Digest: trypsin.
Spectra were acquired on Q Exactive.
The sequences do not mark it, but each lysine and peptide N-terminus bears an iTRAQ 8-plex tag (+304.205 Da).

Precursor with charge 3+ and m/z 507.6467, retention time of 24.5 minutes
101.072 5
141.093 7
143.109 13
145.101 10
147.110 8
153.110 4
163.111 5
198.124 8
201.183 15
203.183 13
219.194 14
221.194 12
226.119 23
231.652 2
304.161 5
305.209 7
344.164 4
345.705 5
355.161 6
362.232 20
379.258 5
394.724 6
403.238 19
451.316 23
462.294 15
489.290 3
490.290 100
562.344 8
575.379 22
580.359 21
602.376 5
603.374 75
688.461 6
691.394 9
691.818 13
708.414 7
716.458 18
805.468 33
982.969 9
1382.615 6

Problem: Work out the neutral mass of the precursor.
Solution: 1519.918 Da, which is the difference m/z − 1.00728 multiplied by 3.

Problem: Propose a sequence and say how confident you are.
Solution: GQLLPQEK, almost certain

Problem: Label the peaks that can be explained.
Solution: 490.290 -> b2, 603.374 -> b3, 805.468 -> y4, 226.119 -> int. PQ, 451.316 -> y1, 575.379 -> a3, 580.359 -> y2, 362.232 -> b1, 403.238 -> y4++, 716.458 -> b4, 462.294 -> a2, 691.394 -> y3-NH3, 198.124 -> int. PQ-CO, 562.344 -> y2-H2O, 305.209 -> whole tag, 708.414 -> y3, 394.724 -> y4-NH3++, 688.461 -> a4, 355.161 -> int. PQE, 101.072 -> imm Q, 345.705 -> y3-H2O++

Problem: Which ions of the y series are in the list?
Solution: y1, y2, y3 and y4.

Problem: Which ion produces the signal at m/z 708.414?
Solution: m/z: 708.414 | Ion: y3 | Description: the last 3 residues (QEK), charge 1+

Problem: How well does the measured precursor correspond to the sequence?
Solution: Compared with the calculated m/z (507.6467), the error amounts to -0.1 ppm.

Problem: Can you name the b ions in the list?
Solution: b1, b2, b3 and b4.